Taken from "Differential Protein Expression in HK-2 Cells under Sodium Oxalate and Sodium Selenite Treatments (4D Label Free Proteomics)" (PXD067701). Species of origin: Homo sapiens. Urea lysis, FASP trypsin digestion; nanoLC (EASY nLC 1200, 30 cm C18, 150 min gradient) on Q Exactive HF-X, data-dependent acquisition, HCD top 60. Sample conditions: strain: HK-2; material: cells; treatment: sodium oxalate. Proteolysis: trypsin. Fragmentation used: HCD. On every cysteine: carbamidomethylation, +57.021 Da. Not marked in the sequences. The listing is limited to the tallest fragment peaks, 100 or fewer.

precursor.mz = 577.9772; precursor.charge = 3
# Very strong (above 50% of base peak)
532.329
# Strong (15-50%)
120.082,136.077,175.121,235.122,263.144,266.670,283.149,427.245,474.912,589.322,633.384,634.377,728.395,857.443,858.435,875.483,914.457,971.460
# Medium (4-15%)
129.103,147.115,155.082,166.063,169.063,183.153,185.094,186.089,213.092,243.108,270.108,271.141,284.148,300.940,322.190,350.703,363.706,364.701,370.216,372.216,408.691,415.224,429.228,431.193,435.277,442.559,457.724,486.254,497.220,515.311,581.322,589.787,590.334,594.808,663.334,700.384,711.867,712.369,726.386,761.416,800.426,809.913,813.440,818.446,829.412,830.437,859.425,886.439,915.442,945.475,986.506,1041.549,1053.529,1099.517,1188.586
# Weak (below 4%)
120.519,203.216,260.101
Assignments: b2-NH3 = 169.063, y1 = 175.121, b2 = 186.089, y3-NH3 = 415.224, y10++ = 594.808, b8 = 728.395, y6 = 761.416, y15-H2O++ = 800.426, y7-H2O = 858.435, y7-NH3 = 859.425, b10 = 971.460, y8-H2O = 986.506
Putative peptide: NALSSALAQN(+0.98)TDLKER
Assignment confidence: long shot
Other candidates: NALSSALAQ(+0.98)NTDLKER (long shot)